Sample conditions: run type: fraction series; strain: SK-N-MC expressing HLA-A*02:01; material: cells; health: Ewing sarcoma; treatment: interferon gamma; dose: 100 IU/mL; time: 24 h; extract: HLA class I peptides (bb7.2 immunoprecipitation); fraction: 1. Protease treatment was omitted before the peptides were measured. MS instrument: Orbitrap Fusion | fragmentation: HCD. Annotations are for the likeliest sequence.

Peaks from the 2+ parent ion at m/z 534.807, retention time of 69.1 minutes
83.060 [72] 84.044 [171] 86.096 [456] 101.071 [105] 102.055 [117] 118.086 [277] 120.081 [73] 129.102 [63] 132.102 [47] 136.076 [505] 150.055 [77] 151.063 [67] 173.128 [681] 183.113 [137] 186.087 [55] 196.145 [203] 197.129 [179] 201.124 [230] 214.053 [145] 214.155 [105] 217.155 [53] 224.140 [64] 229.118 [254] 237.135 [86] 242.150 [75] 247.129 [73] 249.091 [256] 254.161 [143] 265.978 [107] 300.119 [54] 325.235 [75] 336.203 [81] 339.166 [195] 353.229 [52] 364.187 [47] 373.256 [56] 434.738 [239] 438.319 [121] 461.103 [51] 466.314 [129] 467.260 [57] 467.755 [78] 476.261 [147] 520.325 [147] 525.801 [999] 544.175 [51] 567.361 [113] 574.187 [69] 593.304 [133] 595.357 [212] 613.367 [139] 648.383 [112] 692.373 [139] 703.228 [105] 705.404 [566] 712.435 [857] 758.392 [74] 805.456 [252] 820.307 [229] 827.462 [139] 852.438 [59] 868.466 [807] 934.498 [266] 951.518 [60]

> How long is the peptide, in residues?
Number of residues: 9.

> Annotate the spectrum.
[(525.801, "parent-H2O(2+)"), (712.435, "y6"), (86.096, "Imm-L/I"), (118.086, "y1"), (934.498, "b8-NH3"), (229.118, "y2-H2O"), (805.456, "b7-NH3"), (595.357, "int. PRVLE"), (339.166, "b3-H2O"), (84.044, "Imm-E-H2O"), (476.261, "b8(2+)"), (254.161, "int. PR"), (827.462, "y7"), (692.373, "b6-NH3"), (593.304, "b5-NH3"), (466.314, "int. PRVL"), (102.055, "Imm-E"), (101.071, "a1"), (214.155, "a2"), (467.755, "b8-NH3(2+)"), (242.150, "b2"), (247.129, "y2"), (224.140, "b2-H2O"), (951.518, "b8"), (467.260, "b8-H2O(2+)"), (353.229, "int. PRV")]

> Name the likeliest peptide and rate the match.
{"QLDPRVLEV": 0.99}
Probable co-eluting peptide: SLYGQFRVV (2+), giving b2 201.124, y2 217.155, b3 364.187, y3 373.256, y4 520.325, y5 648.383, y6 705.404, b7 852.438, y7 868.466